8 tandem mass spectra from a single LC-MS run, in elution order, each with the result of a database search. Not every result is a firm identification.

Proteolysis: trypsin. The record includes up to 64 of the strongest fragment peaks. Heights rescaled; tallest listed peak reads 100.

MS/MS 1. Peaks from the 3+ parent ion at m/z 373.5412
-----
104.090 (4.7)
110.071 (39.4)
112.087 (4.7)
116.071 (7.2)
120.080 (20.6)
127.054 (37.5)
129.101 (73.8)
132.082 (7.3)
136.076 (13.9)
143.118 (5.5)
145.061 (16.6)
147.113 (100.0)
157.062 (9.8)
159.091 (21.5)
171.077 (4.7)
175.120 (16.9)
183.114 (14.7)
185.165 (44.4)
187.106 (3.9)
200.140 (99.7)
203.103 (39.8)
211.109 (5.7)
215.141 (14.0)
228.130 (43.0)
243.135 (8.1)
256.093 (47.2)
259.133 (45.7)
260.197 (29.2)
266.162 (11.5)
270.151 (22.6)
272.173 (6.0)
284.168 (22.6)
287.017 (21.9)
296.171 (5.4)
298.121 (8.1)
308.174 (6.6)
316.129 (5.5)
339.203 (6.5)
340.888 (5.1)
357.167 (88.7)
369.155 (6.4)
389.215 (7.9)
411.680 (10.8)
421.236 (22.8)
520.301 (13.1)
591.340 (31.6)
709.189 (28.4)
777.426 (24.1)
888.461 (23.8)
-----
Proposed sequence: VIEWAVHHK
How sure: good, 95%
Formula: C53H79N15O12
Error: -1.3 ppm
Bond coverage: 6 of 8
Stretches of unproven order: V1-E3
Peaks accounted for: H immonium = 110.071 | y1-H2O = 129.101 | y1 = 147.113 | W immonium = 159.091 | a2 = 185.165 | y2-H2O = 266.162 | y2 = 284.168 | y5(2+) = 296.171 | internal AVH = 308.174 | y6(2+) = 389.215 | y3 = 421.236 | y4 = 520.301 | y5 = 591.340 | y6 = 777.426 | y7-H2O = 888.461

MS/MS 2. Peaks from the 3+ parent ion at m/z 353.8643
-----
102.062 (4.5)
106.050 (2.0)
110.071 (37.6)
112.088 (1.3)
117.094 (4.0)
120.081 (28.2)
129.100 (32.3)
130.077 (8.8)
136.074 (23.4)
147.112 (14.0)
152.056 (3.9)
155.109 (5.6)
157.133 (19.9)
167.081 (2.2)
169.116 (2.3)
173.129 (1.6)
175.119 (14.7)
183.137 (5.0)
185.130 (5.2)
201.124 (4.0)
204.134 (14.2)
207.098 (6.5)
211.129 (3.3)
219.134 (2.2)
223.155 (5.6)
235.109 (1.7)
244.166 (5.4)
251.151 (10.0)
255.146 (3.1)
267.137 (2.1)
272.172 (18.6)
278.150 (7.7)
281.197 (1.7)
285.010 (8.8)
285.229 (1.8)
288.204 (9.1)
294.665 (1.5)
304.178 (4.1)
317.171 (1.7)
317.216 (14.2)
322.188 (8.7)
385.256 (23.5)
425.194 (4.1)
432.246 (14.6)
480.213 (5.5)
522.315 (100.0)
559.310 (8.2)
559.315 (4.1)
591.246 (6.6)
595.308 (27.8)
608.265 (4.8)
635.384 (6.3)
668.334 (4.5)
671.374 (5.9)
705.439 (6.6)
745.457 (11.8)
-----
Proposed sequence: unknown

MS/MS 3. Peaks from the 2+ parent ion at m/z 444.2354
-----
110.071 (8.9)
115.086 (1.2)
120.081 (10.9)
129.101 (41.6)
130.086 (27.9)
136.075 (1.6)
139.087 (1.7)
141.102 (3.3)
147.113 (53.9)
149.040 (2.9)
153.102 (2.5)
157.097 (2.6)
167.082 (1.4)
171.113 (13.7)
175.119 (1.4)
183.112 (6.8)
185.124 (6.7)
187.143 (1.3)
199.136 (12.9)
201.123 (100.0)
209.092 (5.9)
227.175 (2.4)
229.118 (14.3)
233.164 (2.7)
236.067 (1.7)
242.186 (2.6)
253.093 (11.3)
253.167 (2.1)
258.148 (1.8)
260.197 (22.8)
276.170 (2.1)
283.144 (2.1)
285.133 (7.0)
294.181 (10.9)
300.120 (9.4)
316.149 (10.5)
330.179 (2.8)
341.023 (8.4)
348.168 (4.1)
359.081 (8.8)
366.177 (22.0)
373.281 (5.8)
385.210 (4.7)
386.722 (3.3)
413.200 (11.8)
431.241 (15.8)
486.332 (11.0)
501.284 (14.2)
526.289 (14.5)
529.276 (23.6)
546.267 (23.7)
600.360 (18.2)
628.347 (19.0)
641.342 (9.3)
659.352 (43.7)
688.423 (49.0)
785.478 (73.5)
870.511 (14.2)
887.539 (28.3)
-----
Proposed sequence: DLIDHFK
How sure: firm, 98%
Formula: C41H62N10O12
Error: +1.6 ppm
Bond coverage: 6 of 6
Stretches of unproven order: none
Peaks accounted for: H immonium = 110.071 | F immonium = 120.081 | y1-H2O = 129.101 | y1-NH3 = 130.086 | y1 = 147.113 | a2 = 201.123 | b2 = 229.118 | y2-H2O = 276.170 | y2 = 294.181 | y5(2+) = 330.179 | internal IDH = 366.177 | y6(2+) = 386.722 | y3 = 431.241 | y4 = 546.267 | y5-H2O = 641.342 | y5 = 659.352

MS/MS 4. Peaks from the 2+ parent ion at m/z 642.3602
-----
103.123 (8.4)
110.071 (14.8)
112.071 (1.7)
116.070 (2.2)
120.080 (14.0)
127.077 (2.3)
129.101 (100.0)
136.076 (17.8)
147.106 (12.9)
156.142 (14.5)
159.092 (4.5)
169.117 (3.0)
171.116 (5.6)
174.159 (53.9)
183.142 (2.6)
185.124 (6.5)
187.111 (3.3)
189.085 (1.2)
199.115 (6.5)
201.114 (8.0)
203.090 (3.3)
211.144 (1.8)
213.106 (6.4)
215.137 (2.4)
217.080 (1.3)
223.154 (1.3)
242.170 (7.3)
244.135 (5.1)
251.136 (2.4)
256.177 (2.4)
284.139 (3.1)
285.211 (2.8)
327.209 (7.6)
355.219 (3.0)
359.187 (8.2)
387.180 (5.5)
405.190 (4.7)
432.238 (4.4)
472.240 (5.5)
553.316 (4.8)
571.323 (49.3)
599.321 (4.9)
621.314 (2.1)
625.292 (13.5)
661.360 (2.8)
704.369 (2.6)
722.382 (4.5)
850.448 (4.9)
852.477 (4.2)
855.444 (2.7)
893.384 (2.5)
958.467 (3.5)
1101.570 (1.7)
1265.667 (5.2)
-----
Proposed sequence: unidentified

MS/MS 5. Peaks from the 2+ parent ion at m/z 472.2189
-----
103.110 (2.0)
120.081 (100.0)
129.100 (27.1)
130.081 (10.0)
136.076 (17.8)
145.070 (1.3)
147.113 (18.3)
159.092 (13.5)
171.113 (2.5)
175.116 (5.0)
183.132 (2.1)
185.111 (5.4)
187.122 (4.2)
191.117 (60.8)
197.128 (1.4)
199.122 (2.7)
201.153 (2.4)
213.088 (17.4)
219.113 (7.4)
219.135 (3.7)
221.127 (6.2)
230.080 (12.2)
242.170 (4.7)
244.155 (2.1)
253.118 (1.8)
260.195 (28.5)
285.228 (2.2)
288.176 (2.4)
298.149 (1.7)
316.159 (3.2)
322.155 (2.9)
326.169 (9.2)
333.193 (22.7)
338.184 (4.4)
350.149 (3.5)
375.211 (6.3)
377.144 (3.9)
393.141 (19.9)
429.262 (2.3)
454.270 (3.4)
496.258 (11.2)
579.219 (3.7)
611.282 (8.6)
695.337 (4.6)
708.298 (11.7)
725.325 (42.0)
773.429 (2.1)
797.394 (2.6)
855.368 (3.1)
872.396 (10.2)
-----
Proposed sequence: no confident match

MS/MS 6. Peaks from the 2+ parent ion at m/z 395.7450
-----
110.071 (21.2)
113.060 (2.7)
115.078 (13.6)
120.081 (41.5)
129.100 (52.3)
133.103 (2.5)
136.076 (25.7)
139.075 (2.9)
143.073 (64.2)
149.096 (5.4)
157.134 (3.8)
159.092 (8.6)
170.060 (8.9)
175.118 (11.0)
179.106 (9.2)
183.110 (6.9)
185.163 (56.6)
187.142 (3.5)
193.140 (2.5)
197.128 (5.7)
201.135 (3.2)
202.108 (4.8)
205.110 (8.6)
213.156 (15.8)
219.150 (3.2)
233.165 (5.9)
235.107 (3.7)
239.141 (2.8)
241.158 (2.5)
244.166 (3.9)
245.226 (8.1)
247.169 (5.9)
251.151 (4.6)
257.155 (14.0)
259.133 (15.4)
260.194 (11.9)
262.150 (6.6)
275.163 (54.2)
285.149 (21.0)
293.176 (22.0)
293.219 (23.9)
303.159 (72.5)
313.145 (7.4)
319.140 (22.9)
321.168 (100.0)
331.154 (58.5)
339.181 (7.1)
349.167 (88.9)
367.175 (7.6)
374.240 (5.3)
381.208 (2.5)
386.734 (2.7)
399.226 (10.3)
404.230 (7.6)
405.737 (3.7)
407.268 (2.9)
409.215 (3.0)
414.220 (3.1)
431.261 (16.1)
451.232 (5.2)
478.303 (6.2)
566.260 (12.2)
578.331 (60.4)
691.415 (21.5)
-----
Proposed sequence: VLFGNLK
How sure: fair, 80%
Peaks accounted for: F immonium = 120.081 | a2 = 185.163 | b2 = 213.156 | y2 = 260.194 | internal FGN = 319.140 | y3 = 374.240 | precursor-H2O(2+) = 386.734 | y4 = 431.261 | y5 = 578.331 | y6 = 691.415

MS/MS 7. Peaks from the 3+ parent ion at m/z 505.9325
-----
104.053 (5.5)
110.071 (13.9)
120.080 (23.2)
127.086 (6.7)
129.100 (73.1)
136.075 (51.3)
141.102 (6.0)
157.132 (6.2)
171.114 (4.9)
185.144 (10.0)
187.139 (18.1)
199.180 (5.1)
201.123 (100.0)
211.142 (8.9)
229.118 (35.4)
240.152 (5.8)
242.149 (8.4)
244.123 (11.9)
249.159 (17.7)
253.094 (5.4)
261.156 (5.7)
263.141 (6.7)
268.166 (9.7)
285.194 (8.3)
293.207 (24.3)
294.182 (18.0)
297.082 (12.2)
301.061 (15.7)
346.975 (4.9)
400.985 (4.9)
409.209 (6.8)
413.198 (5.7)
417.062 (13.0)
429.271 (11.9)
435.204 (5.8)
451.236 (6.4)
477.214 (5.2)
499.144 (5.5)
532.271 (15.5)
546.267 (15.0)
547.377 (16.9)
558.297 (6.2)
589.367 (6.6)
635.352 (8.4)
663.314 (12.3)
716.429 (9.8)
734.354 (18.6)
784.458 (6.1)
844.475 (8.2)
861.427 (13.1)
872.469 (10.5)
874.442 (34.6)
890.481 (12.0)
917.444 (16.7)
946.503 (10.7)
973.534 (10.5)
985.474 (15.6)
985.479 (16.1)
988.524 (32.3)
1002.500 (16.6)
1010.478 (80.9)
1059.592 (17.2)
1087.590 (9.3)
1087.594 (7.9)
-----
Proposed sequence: DLATLQSQIHDFK
How sure: good, 95%
Formula: C67H106N18O22
Error: +1.8 ppm
Bond coverage: 7 of 12
Stretches of unproven order: D1-L2, A3-T4, S7-I9, F12-K13
Peaks accounted for: H immonium = 110.071 | F immonium = 120.080 | a2 = 201.123 | b2 = 229.118 | y2 = 294.182 | y3 = 409.209 | y4 = 546.267 | y9(2+) = 558.297 | y7 = 874.442 | y8-NH3 = 985.474 | y8 = 1002.500

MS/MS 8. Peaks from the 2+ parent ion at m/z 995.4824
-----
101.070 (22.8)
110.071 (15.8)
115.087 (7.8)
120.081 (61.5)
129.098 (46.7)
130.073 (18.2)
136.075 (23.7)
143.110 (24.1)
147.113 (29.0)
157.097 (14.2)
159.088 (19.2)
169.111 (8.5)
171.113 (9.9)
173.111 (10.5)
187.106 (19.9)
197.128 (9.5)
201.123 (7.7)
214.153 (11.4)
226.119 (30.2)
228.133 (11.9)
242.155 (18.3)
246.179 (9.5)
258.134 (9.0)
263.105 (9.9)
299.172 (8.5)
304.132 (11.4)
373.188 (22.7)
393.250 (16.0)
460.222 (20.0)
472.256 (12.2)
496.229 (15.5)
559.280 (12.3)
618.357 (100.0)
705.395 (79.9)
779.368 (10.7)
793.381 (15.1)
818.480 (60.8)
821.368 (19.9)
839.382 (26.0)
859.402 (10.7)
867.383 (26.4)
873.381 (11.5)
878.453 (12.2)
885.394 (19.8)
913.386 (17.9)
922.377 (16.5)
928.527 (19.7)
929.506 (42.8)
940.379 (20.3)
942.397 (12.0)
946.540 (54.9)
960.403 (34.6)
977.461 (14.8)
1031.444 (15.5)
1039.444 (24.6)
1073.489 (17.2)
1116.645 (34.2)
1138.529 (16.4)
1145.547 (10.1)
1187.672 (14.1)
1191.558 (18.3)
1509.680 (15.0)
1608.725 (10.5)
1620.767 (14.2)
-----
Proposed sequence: unidentified